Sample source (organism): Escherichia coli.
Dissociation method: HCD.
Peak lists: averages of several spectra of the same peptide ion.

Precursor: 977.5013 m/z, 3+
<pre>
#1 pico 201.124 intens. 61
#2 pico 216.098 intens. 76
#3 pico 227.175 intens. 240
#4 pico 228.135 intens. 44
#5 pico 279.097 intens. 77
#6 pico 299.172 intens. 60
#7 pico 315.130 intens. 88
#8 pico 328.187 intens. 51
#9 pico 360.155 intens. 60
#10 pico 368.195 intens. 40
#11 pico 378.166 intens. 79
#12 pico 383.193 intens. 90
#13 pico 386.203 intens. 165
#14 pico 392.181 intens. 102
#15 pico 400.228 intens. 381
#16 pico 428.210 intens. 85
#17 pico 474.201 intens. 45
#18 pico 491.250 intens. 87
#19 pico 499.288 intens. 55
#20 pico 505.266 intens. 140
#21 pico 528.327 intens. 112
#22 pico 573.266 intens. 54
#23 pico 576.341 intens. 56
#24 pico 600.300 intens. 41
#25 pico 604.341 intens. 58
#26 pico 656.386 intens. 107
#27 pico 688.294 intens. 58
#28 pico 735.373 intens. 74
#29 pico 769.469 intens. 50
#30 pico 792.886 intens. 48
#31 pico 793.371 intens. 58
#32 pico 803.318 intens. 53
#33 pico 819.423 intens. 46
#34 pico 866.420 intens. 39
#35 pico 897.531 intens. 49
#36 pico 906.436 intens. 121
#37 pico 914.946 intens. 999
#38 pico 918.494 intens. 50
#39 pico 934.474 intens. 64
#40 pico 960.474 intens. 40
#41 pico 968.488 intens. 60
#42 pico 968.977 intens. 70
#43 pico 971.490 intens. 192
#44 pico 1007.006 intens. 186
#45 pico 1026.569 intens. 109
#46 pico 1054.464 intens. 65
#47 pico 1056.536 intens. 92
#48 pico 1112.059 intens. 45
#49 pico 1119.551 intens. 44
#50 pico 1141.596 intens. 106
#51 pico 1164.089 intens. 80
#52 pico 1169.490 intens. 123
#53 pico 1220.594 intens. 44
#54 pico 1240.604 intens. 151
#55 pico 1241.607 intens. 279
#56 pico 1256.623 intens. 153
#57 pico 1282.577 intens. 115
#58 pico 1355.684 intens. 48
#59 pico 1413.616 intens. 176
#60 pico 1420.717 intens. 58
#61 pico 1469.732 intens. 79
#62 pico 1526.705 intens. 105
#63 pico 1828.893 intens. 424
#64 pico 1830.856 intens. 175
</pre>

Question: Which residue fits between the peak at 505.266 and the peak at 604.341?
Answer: They sit 99.075 apart, and that matches valine (V) (residue mass 99.068).

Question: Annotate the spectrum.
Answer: y3+ (400.228), y4+ (528.327), y5+ (656.386), y6+ (769.469), y7+ (897.531), y8+ (1026.569), y9+ (1141.596), y10+ (1256.623), y11+ (1355.684), y12+ (1469.732), y12++ (735.373), y13++ (792.886), y14++ (866.420), y15+ (1828.893), y15++ (914.946), y16++ (971.490), y17++ (1007.006), y18++ (1056.536), y20++ (1164.089), b2+ (227.175), b4+ (505.266), b5+ (604.341), b7+ (819.423), b8+ (918.494), y15-NH3++ (906.436), y19-NH3++ (1112.059), a5+ (576.341), internal SQ (216.098), internal QV (228.135), internal YD (279.097), internal QVA (299.172), internal PFD (360.155), internal YDV (378.166), internal SQVA (386.203), internal LYD (392.181), internal PFDN (474.201), internal LYDV (491.250), internal PFDNV (573.266), internal PFDNVD (688.294)

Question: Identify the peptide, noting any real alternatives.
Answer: LLYDVSQVAIPFDNVDDEQIQKPQR (99%)